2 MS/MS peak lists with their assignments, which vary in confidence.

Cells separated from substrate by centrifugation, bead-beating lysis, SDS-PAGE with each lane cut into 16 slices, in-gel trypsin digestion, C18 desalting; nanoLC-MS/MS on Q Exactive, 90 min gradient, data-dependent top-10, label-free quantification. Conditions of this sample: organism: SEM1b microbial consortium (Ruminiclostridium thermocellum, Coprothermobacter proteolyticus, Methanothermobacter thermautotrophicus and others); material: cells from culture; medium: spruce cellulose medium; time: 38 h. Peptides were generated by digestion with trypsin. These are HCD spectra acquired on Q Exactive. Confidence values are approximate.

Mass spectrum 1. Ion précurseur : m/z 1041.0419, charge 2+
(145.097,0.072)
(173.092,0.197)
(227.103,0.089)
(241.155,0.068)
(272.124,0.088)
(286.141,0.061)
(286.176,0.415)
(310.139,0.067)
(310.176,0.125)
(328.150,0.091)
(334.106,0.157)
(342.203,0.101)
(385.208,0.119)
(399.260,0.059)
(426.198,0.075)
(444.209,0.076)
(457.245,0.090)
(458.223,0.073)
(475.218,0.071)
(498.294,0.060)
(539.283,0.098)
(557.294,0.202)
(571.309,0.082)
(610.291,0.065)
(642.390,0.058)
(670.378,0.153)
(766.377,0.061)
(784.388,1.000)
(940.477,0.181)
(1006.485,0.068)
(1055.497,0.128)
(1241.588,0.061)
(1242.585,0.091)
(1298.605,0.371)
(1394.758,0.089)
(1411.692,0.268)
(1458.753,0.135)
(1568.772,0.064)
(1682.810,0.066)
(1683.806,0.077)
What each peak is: y(2) +YK = 310.18 | y(3) +F = 457.25 | y(6) +PET = 784.39 | y(8) +GV = 940.48 | y(9) +D = 1055.50 | y(10) +W = 1241.59 | y(11) +G = 1298.61 | y(12) +I = 1411.69 | y(15) +DGV = 1682.81 | b(2) +TA = 173.09 | b(3) +I = 286.18 | b(4) +I = 399.26 | b(6) +DG = 571.31 | b(7) +V = 670.38 | y(6)-18 = 766.38 | a(2) = 145.10 | int PE = 227.10 | int DGV = 272.12 | int IDG = 286.14 | int PET-18 = 310.14 | int PET = 328.15 | int IID = 342.20 | int IDGV = 385.21 | int PETF = 475.22 | y(10) 13C = 1242.59 | y(15) 13C = 1683.81
Best match: TAIIDGVIGWDGVPETFYK [0.75]
Neutral mass: 2080.069 Da

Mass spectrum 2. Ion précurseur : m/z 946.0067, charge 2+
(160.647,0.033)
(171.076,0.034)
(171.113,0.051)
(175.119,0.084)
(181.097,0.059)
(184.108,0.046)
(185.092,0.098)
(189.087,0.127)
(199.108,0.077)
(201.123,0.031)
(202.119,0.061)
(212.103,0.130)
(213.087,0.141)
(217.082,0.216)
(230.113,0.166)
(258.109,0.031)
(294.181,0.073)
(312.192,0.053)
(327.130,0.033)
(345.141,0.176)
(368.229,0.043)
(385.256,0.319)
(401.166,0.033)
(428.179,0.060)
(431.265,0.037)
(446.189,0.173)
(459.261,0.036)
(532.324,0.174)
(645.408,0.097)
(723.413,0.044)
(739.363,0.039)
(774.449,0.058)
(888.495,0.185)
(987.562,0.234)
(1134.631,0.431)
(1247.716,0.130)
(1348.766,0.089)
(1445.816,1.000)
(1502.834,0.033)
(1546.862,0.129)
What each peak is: y(1) +R = 175.12 | y(3) +PI = 385.26 | y(4) +F = 532.32 | y(5) +L = 645.41 | y(6) +E = 774.45 | y(7) +N = 888.50 | y(8) +V = 987.56 | y(9) +F = 1134.63 | y(10) +L = 1247.72 | y(11) +T = 1348.77 | y(12) +P = 1445.82 | y(12)^2 = 723.41 | y(13) +T = 1546.86 | b(2) +SE = 217.08 | b(3) +Q = 345.14 | b(4) +T = 446.19 | y(3)-17 = 368.23 | b(3)-18 = 327.13 | b(4)-18 = 428.18 | b(7)-18 = 739.36 | a(2) = 189.09 | int TP-28 = 171.11 | int TP-18 = 181.10 | int TP = 199.11 | int QT-28 = 202.12 | int QT-18 = 212.10 | int QT = 230.11 | int EQ = 258.11 | int PTL-18 = 294.18 | int PTL = 312.19 | int PTLF = 459.26
Best match: SEQTPTLFVNELFPIR [0.75]
Neutral mass: 1889.999 Da